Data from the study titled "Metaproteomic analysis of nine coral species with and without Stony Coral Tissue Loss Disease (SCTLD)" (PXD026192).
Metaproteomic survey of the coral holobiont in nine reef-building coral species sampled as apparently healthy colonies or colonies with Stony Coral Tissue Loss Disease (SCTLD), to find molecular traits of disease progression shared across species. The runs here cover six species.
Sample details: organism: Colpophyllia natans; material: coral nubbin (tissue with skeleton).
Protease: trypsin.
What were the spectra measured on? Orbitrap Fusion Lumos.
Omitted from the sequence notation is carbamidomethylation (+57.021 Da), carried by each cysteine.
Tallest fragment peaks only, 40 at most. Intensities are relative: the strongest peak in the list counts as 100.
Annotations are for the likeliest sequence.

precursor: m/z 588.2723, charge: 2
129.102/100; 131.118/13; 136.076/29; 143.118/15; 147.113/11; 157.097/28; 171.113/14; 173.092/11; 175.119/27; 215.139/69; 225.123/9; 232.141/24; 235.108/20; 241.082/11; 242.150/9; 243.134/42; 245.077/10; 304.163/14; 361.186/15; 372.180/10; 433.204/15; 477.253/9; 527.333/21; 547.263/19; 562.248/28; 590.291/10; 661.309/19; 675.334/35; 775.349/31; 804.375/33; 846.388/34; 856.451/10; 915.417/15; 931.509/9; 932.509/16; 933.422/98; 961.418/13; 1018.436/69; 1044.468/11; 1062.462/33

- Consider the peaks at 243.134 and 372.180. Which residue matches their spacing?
  gap=129.046; residue=glutamate (E); residue mass=129.043

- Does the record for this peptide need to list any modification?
  No modifications to list.

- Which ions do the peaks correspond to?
  * 175.119 = y1+
* 304.163 = y2+
* 433.204 = y3+
* 562.248 = y4+
* 675.334 = y5+
* 804.375 = y6+
* 933.422 = y7+
* 1062.462 = y8+
* 243.134 = b2+
* 372.180 = b3+
* 915.417 = y7-H2O+
* 225.123 = b2-H2O+
* 215.139 = a2+

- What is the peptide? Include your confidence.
  - LEEELEEER [very likely, 90%]

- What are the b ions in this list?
  b2 and b3.